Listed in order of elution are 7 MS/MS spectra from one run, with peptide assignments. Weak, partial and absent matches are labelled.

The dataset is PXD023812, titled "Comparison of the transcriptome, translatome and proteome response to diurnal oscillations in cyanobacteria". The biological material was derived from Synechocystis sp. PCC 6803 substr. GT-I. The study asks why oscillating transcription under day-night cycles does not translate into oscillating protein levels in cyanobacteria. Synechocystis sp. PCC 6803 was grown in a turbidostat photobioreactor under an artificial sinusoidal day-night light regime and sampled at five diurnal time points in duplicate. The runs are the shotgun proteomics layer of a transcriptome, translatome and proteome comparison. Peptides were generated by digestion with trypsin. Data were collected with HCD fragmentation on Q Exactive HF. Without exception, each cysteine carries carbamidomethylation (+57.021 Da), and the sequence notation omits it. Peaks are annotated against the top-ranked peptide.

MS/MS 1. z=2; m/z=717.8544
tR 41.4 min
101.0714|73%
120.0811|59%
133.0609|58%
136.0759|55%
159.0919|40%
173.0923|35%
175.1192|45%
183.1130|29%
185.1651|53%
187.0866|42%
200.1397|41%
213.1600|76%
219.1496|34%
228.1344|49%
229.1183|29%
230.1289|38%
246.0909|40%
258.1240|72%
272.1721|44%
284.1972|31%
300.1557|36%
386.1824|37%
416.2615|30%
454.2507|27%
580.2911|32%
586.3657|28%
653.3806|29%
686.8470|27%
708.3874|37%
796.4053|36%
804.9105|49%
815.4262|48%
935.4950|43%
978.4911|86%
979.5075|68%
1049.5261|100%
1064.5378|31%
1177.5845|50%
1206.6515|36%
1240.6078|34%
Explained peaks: immonium Q (101.0714), immonium Y (136.0759), immonium W (159.0919), y1 (175.1192), a2 (230.1289), b2 (258.1240), y2 (272.1721), b3 (386.1824), y10-H2O^2 (580.2911), y7 (815.4262), y8 (978.4911), y9 (1049.5261), y10 (1177.5845)
Hits:
1. AWQAYET[Formyl]ATIPR	45%
2. AWQAYETAT[Formyl]IPR	45%
3. other	10%
Too few site-determining ions to place the modification firmly.

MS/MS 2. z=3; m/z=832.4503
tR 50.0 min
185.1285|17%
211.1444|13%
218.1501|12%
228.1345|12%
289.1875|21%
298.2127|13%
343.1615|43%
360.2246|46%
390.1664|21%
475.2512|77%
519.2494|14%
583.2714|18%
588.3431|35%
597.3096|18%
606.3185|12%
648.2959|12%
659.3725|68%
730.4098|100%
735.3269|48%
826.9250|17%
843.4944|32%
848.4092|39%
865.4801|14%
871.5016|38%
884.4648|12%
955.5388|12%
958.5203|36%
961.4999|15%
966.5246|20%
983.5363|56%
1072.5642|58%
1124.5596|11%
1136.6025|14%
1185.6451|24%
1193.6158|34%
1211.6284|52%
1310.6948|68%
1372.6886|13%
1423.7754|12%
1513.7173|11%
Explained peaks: b2 (185.1285), y2 (218.1501), int(LN) (228.1345), y3 (289.1875), b3 (298.2127), int(LND) (343.1615), y4 (360.2246), y5 (475.2512), b12-H2O^2 (597.3096), b12^2 (606.3185), y7 (659.3725), y8 (730.4098), b16^2 (826.9250), y9 (843.4944), b8 (865.4801), y10 (958.5203), b9 (966.5246), y11 (1072.5642), b11-H2O (1136.6025), y12 (1185.6451), b12-H2O (1193.6158), b12 (1211.6284), b13 (1310.6948), b14 (1423.7754)
Hits:
1. ALIITHSETSTGVLNDLAAIN[Deamidated]AAAK	99%

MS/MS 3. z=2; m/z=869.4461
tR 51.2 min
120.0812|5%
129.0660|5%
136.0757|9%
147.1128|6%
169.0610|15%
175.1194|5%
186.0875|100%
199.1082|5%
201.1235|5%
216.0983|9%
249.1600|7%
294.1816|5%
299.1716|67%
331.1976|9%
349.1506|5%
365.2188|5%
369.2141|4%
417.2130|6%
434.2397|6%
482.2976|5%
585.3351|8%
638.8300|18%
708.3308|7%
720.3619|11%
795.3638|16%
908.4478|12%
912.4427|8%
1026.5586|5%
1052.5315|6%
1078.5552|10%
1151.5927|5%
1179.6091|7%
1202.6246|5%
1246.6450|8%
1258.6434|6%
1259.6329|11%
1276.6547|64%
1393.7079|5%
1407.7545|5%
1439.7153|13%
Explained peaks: immonium F (120.0812), immonium Y (136.0757), y1 (147.1128), b2-NH3 (169.0610), b2 (186.0875), int(PT) (199.1082), int(LS) (201.1235), y2 (294.1816), b3 (299.1716), y3 (365.2188), int(PTGL) (369.2141), int(PTGLL) (482.2976), y12^2 (638.8300), y6 (708.3308), y13^2 (720.3619), y7 (795.3638), y8 (908.4478), y10 (1078.5552), y11 (1179.6091), y12-H2O (1258.6434), b12 (1259.6329), y12 (1276.6547), y13 (1439.7153)
Hits:
1. GQIYPTGLLSNN[Deamidated]NAFK	45%
2. GQIYPTGLLSN[Deamidated]NNAFK	35%
3. GQIYPTGLLSNNN[Deamidated]AFK	15%
Too few site-determining ions to place the modification firmly.

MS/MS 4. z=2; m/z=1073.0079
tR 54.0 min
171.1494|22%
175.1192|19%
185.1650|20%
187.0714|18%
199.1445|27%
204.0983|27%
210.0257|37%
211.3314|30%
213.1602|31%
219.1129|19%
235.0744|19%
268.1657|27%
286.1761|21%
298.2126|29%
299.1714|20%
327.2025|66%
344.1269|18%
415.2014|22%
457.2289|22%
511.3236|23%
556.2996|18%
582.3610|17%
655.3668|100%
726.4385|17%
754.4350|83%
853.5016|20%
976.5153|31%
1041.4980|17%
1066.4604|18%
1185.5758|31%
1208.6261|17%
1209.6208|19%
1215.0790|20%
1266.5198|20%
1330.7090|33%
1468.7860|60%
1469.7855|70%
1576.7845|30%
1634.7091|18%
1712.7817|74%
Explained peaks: a2 (185.1650), y2-NH3 (187.0714), y2 (204.0983), b2 (213.1602), int(NLA) (299.1714), b3 (327.2025), b5 (511.3236), b6 (582.3610), b10 (976.5153), b14 (1330.7090), b16 (1576.7845), y16 (1634.7091)
Hits:
1. LVNLAAAEGHPSAVMDMSFAN	90%

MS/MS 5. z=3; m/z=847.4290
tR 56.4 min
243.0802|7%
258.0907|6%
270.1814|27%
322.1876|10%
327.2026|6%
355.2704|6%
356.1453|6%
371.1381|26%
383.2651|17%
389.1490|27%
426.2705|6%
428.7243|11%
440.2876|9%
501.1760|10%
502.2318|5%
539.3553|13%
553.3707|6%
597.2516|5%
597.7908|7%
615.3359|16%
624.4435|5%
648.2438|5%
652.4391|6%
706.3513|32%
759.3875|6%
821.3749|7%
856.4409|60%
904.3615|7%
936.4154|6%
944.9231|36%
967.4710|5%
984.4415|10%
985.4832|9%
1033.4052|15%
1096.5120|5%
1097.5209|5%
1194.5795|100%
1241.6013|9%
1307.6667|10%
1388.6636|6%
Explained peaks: b3 (270.1814), a4 (355.2704), int(PEE) (356.1453), b4 (383.2651), y8^2 (428.7243), int(PCN[Deamidated]Q) (501.1760), b6 (553.3707), int(PGSPEE) (597.2516), y5 (615.3359), a7 (624.4435), int(PCN[Deamidated]QF) (648.2438), b7 (652.4391), y7 (759.3875), y8 (856.4409), y17-NH3^2 (936.4154), y17^2 (944.9231), y9-H2O (967.4710), y9 (985.4832), y10-NH3 (1096.5120), y10-NH3 M+1 (1097.5209), y12 (1241.6013), y13 (1388.6636)
Hits:
1. GLVIIGVPCN[Deamidated]QFGAQEPGSPEEIK	75%
2. GLVIIGVPCNQ[Deamidated]FGAQEPGSPEEIK	15%
Too few site-determining ions to place the modification firmly.

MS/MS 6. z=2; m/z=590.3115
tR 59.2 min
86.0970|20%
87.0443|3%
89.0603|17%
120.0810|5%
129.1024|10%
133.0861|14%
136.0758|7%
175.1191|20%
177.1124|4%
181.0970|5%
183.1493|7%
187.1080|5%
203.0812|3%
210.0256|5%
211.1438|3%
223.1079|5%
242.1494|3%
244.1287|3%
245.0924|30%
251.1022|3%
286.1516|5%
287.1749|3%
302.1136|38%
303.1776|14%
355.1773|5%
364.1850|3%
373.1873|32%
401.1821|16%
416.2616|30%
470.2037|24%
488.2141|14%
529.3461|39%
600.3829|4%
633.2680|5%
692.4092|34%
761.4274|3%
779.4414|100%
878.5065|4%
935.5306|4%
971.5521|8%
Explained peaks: immonium L/I (86.0970), immonium F (120.0810), immonium Y (136.0758), y1 (175.1191), int(VS) (187.1080), int(SY-CO) (223.1079), int(IQ) (242.1494), int(GVS) (244.1287), b2 (245.0924), int(SY) (251.1022), y2-NH3 (286.1516), b3 (302.1136), y2 (303.1776), int(SYI) (364.1850), a4 (373.1873), b4 (401.1821), y3 (416.2616), b5-H2O (470.2037), b5 (488.2141), y4 (529.3461), b6-H2O (633.2680), y5 (692.4092), y6-H2O (761.4274), y6 (779.4414), y7 (878.5065), y8 (935.5306)
Hits:
1. FN[Ammonia-loss]GVSYIIQR	75%
2. other	25%

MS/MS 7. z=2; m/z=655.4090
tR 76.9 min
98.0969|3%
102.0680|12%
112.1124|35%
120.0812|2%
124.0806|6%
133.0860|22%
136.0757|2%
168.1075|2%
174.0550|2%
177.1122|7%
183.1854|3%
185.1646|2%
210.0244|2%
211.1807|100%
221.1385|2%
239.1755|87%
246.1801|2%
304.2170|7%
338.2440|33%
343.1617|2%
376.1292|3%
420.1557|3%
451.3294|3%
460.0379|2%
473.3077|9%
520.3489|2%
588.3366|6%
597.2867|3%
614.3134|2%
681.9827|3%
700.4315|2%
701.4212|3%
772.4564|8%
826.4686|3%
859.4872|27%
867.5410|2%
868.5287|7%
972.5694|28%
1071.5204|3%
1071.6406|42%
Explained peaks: a1 (98.0969), a2 (211.1807), b2 (239.1755), y2 (246.1801), b3 (338.2440), int(IDN) (343.1617), b4 (451.3294), y4 (473.3077), b5-H2O (520.3489), y5 (588.3366), y6 (701.4212), y7 (772.4564), y8 (859.4872), y9 (972.5694), y10 (1071.6406)
Hits:
1. [Delta:H(2)C(2)]-VIVLSAIDNLVK	75%
2. other	25%